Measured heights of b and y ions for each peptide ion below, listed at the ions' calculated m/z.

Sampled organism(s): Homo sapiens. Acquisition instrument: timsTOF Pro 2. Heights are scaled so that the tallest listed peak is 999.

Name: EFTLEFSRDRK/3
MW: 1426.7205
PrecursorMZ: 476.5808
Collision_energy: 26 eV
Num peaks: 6
303.21 366 y2
404.72 732 y6 2+
469.25 751 y7 2+
525.79 999 y8 2+
576.31 621 y9 2+
649.85 500 y10 2+

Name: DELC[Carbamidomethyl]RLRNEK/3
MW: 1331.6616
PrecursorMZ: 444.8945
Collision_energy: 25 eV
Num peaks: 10
245.08 424 b2
408.25 514 y6 2+
488.26 721 y7 2+
529.26 415 b8 2+
544.80 999 y8 2+
546.30 509 y4
593.79 659 b9 2+
609.32 452 y9 2+
659.38 320 y5
943.48 500 b7

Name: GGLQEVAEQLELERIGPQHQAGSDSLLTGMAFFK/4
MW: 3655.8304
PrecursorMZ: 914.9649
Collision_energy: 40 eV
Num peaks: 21
228.13 842 b3
294.18 313 y2
356.19 410 b4
441.25 462 y3
485.24 768 b5
584.30 910 b6
643.33 634 y5
655.34 827 b7
700.35 485 y6
801.40 820 y7
855.42 611 y16 2+
912.44 999 b9
914.48 731 y8
996.49 298 y19 2+
1025.53 984 b10
1027.56 559 y9
1154.57 239 b11
1315.64 679 b25 2+
1372.19 902 b26 2+
1373.21 641 y25 2+
1373.68 641 y13

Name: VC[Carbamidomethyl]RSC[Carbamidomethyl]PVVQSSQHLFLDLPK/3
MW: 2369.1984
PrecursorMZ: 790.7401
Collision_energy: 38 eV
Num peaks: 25
244.17 591 y2
357.25 315 y3
416.21 373 b3
479.73 443 b8 2+
491.79 498 y8 2+
543.76 498 b9 2+
630.79 563 b11 2+
642.85 420 y11 2+
663.27 276 b5
732.43 393 y6
756.41 381 y13 2+
760.32 397 b6
763.35 999 b13 2+
819.90 155 b14 2+
859.39 206 b7
893.43 509 b15 2+
949.97 342 b16 2+
958.46 245 b8
982.57 206 y8
1007.49 498 b17 2+
1064.03 319 b18 2+
1086.52 124 b9
1110.63 183 y9
1197.66 179 y10
1412.75 225 y12

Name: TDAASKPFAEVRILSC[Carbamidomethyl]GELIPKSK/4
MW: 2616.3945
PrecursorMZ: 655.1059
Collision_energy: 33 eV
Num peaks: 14
359.16 999 b4
446.19 875 b5
459.29 627 y4
572.38 891 y5
671.34 798 b7
685.46 891 y6
750.41 945 b14 2+
873.95 356 b16 2+
889.44 635 b9
902.46 240 b17 2+
966.98 720 b18 2+
1018.48 480 b10
1022.57 573 y18 2+
1118.59 720 y10

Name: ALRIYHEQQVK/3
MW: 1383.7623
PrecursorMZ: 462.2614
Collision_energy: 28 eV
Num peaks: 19
246.18 477 y2
309.19 290 b5 2+
341.23 352 b3
377.72 825 b6 2+
384.70 240 y6 2+
442.24 539 b7 2+
454.31 274 b4
466.24 576 y7 2+
502.30 249 y4
506.27 999 b8 2+
522.78 630 y8 2+
570.30 991 b9 2+
617.38 406 b5
631.34 697 y5
657.37 369 y10 2+
754.44 381 b6
768.40 216 y6
883.48 394 b7
1011.54 216 b8

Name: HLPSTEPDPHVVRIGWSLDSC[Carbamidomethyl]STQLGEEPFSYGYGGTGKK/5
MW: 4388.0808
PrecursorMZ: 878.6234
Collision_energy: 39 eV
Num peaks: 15
251.15 999 b2
490.30 130 y5
631.31 602 y12 2+
665.33 427 b6
733.38 306 b13 2+
767.40 311 y8
877.41 381 b8
911.47 311 b16 2+
930.47 693 y9
1017.50 316 y10
1083.49 356 y20 2+
1164.57 638 y11
1184.52 557 y22 2+
1261.62 206 y12
1284.58 819 y24 2+

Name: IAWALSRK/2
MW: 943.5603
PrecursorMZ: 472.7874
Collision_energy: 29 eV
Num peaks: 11
303.21 72 y2
371.21 76 b3
390.25 136 y3
442.24 137 b4
503.33 252 y4
555.33 14 b5
574.37 999 y5
642.36 26 b6
760.45 855 y6
798.46 44 b7
831.48 648 y7

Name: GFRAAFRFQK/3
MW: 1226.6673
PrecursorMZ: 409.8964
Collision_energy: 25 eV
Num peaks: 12
361.20 577 b3
363.21 999 y5 2+
403.72 764 b7 2+
432.24 431 b4
477.26 727 b8 2+
503.27 671 b5
512.30 558 y8 2+
541.29 661 b9 2+
650.34 403 b6
725.41 516 y5
796.45 145 y6
806.44 558 b7

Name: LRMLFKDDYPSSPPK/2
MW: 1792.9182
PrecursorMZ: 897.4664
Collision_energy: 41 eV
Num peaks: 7
612.34 597 y6
661.39 541 b5
775.40 756 y7
890.43 999 y8
904.51 319 b7
1019.53 180 b8
1453.71 361 b12

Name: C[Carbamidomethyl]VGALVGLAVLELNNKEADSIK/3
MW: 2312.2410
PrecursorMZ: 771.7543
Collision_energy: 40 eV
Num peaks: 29
260.11 473 b2
317.13 484 b3
388.16 106 b4
462.26 505 y4
501.25 595 b5
533.29 521 y5
600.32 197 b6
657.34 436 b7
662.34 670 y6
736.90 537 y13 2+
770.42 510 b8
772.42 632 y14 2+
790.43 388 y7
828.96 388 y15 2+
841.46 462 b9
857.47 760 y16 2+
904.47 229 y8
907.01 999 y17 2+
940.53 377 b10
963.55 537 y18 2+
999.07 553 y19 2+
1018.52 478 y9
1027.58 584 y20 2+
1077.11 345 y21 2+
1131.60 569 y10
1260.64 377 y11
1373.73 388 y12
1472.80 462 y13
1543.83 117 y14

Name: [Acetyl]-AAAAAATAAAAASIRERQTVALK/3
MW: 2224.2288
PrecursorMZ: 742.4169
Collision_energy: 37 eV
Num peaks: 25
185.09 128 b2
256.13 121 b3
327.17 920 b4
398.20 292 b5
469.24 230 b6
550.83 131 y9 2+
570.29 217 b7
641.33 106 b8
650.89 212 y11 2+
659.41 121 y6
686.41 228 y12 2+
712.36 125 b9
721.93 188 y13 2+
757.44 225 y14 2+
792.96 365 y15 2+
815.51 99 y7
828.48 352 y16 2+
879.01 999 y17 2+
914.52 947 y18 2+
950.04 541 y19 2+
983.53 141 b21 2+
985.56 504 y20 2+
1021.08 308 y21 2+
1040.07 217 b22 2+
1056.60 176 y22 2+

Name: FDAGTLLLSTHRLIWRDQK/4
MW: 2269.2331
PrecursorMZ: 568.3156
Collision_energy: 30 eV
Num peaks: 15
263.10 367 b2
390.20 367 y3
492.21 250 b5
557.83 519 y8 2+
605.29 359 b6
676.88 515 y10 2+
713.40 386 b13 2+
720.40 999 y11 2+
769.94 363 b14 2+
776.94 613 y12 2+
833.48 406 y13 2+
890.02 539 y14 2+
940.55 269 y15 2+
958.55 59 y7
969.06 289 y16 2+

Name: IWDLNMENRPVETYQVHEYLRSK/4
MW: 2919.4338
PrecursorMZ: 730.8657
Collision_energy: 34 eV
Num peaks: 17
300.17 646 b2
390.25 946 y3
415.20 999 b3
503.33 579 y4
516.29 834 y8 2+
642.32 518 b5
666.39 571 y5
712.37 608 y11 2+
773.37 721 b6
795.44 270 y6
826.43 796 y13 2+
874.95 917 y14 2+
932.49 533 y7
1010.02 924 y16 2+
1140.07 781 y18 2+
1159.62 270 y9
1197.09 676 y19 2+